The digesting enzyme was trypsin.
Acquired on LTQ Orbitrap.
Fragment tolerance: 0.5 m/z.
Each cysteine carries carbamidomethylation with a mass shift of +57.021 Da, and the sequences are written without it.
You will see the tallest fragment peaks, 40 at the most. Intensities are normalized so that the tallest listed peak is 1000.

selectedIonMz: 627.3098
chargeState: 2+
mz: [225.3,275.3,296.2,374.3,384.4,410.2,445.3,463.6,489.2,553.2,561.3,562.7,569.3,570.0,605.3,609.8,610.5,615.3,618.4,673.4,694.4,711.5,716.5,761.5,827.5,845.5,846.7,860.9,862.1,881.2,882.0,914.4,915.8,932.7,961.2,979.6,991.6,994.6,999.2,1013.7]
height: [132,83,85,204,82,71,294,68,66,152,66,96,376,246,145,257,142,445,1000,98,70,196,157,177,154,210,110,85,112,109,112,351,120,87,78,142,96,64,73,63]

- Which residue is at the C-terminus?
  Lysine, K.

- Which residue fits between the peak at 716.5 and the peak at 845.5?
  Measured gap 129.0 versus residue mass 129.0: a match to glutamate (E).

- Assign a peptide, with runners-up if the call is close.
  LQS[Phospho]ETGLAVQK
Assignment confidence: very high, 99%

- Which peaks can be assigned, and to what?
  275.3 (y2) | 374.3 (y3) | 445.3 (y4) | 615.3 (y6) | 618.4 (p-H2O^2) | 711.5 (b7-H3PO4) | 716.5 (y7) | 827.5 (y8-H2O) | 845.5 (y8) | 914.4 (y9-H3PO4) | 994.6 (y9-H2O)

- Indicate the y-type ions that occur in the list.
  y2, y3, y4, y6, y7 and y8.

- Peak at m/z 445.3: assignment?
  The peak at m/z 445.3 is the ion y4, which here means the last 4 residues (AVQK), charge 1+.

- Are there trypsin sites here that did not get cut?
  It has none.